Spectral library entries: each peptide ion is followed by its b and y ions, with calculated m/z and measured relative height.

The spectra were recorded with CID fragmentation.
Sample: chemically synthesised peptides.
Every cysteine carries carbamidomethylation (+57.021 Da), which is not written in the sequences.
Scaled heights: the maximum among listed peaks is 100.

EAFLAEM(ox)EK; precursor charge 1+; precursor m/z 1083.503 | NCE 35
348.16	19	b3+
423.19	80	y3+
461.24	25	b4+
532.28	26	b5+
552.23	62	y4+
623.27	100	y5+
661.32	65	b6+
736.35	65	y6+
808.35	37	b7+
883.42	99	y7+
937.40	65	b8+
954.46	58	y8+

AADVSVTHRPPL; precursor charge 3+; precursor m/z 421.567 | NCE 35
143.08	8	b2+
258.11	3	b3+
357.18	2	b4+
410.25	2	y7++
453.76	7	y8++
503.30	9	y9++
560.81	100	y10++
566.30	2	b11++
596.33	10	y11++

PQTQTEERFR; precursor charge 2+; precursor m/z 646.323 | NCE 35
226.12	24	b2+
322.19	32	y2+
327.17	13	b3+
419.21	5	y6++
455.22	11	b4+
478.29	50	y3+
483.24	5	y7++
485.73	8	b8++
533.77	37	y8++
556.27	3	b5+
559.27	13	b9++
597.80	24	y9++
607.33	100	y4+
685.32	11	b6+
736.37	8	y5+
814.36	13	b7+
837.42	13	y6+
965.48	3	y7+
970.46	16	b8+
1066.53	21	y8+
1117.53	26	b9+

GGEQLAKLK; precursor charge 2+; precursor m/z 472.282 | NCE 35
147.11	20	y1+
244.09	24	b3+
260.20	35	y2+
342.69	11	b7++
350.74	12	y6++
372.15	17	b4+
388.29	33	y3+
399.23	16	b8++
415.26	19	y7++
443.77	53	y8++
459.33	100	y4+
485.24	17	b5+
556.27	29	b6+
572.41	71	y5+
684.37	17	b7+
700.47	36	y6+
797.45	67	b8+
829.51	3	y7+

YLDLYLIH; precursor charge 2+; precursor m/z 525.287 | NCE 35
156.08	1	y1+
269.16	3	y2+
277.15	28	b2+
382.24	9	y3+
392.18	18	b3+
505.27	10	b4+
545.31	24	y4+
658.39	13	y5+
668.33	4	b5+
773.42	100	y6+
781.41	3	b6+
886.50	4	y7+
894.50	2	b7+

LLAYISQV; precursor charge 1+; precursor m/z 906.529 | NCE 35
298.21	6	b3+
333.18	7	y3+
446.26	13	y4+
461.28	55	b4+
574.36	75	b5+
609.32	24	y5+
661.39	24	b6+
680.36	19	y6+
789.45	100	b7+

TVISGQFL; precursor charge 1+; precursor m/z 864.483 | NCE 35
279.17	2	y2+
314.21	4	b3+
401.24	4	b4+
407.23	4	y3+
458.26	3	b5+
464.25	4	y4+
551.28	48	y5+
586.32	51	b6+
664.37	69	y6+
733.39	100	b7+

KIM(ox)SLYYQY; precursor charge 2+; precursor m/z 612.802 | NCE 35
182.08	14	y1+
242.19	1	b2+
310.14	19	y2+
376.70	1	b6++
389.22	21	b3+
458.24	28	b7++
473.20	44	y3+
476.25	4	b4+
522.27	93	b8++
589.34	66	b5+
636.27	36	y4+
749.35	2	y5+
752.40	100	b6+
836.38	13	y6+
915.46	48	b7+
1043.52	85	b8+

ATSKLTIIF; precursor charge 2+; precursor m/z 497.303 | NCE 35
166.09	33	y1+
173.09	3	b2+
279.17	23	y2+
358.22	3	b7++
388.22	5	b4+
392.25	8	y3+
414.76	42	b8++
602.35	13	b6+
606.39	2	y5+
715.43	50	b7+
821.51	12	y7+
828.52	100	b8+

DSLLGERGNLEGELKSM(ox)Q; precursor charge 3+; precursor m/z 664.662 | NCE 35
294.11	1	y2+
316.15	21	b3+
381.14	7	y3+
404.70	6	y7++
429.23	20	b4+
469.22	6	y8++
471.74	4	b9++
486.26	3	b5+
509.24	35	y4+
525.76	9	y9++
528.28	33	b10++
582.78	2	y10++
592.80	78	b11++
611.29	6	y11++
615.30	3	b6+
621.31	15	b12++
622.32	45	y5+
685.83	29	b13++
689.34	9	y12++
742.37	30	b14++
751.37	11	y6+
753.86	10	y13++
771.40	5	b7+
782.38	100	y14++
806.42	13	b15++
808.39	88	y7+
828.42	3	b8+
838.92	88	y15++
849.94	7	b16++
895.46	13	y16++
923.45	73	b17++
937.43	22	y8+
938.98	10	y17++
942.46	12	b9+
1050.51	2	y9+
1055.55	14	b10+
1184.59	5	b11+
1241.61	2	b12+
1370.65	2	b13+
1483.74	1	b14+